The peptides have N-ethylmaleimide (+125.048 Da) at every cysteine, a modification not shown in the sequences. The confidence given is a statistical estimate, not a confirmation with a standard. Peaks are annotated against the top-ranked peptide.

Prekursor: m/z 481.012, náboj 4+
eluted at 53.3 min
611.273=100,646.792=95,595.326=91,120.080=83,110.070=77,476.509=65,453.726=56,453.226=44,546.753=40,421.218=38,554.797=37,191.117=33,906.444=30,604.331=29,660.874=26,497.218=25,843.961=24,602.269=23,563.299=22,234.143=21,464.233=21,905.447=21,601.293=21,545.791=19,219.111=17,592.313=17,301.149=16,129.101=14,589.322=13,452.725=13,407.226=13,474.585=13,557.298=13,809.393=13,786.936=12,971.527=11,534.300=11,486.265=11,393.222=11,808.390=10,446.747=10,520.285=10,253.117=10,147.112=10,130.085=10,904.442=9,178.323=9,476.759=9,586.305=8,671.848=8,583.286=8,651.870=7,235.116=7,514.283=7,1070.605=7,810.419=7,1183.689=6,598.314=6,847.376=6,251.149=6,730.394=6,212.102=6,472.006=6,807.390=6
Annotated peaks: 147.112 (y1+ +K) | 234.143 (y2+ +S) | 464.233 (y4+ +TE) | 601.293 (y5+ +H) | 301.149 (y5++) | 407.226 (y7++ +VI) | 730.394 (y12++) | 786.936 (y13++ +I) | 843.961 (y14++ +N) | 595.326 (y15+++ +P) | 446.747 (y15++++) | 235.116 (b2+ +HP) | 554.797 (b9++) | 604.331 (b10++ +V) | 660.874 (b11++ +I) | 520.285 (b13+++ +HT) | 563.299 (b14+++ +E) | 592.313 (b15+++ +S) | 129.101 (y1-H2O+) | 130.085 (y1-NH3+) | 583.286 (y5-H2O+) | 671.848 (y11-H2O++) | 545.791 (b9-H2O++) | 651.870 (b11-H2O++) | 476.509 (parent-H2O++++) | 476.759 (parent-NH3++++) | 212.102 (int(PN)) | 251.149 (int(IH)) | 110.070 (H immonium)
Candidate: HPNIVRLYDVIHTESK
ID confidence: 0.99
PTMs: none; Molecular formula: C86H137N25O25; Calculated mass: 1920.0217 Da; Matched intensity: 43%; Backbone bonds with an ion: 11 of 15; Order taken from the database: V5-D9

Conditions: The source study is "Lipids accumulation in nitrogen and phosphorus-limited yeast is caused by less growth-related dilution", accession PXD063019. The study covers Yarrowia lipolytica and Rhodotorula toruloides. The sample: strain: IFO0880; material: cells; method: label-free data-dependent acquisition, Orbitrap Fusion Lumos. enzyme=trypsin. Fragmentation method: HCD.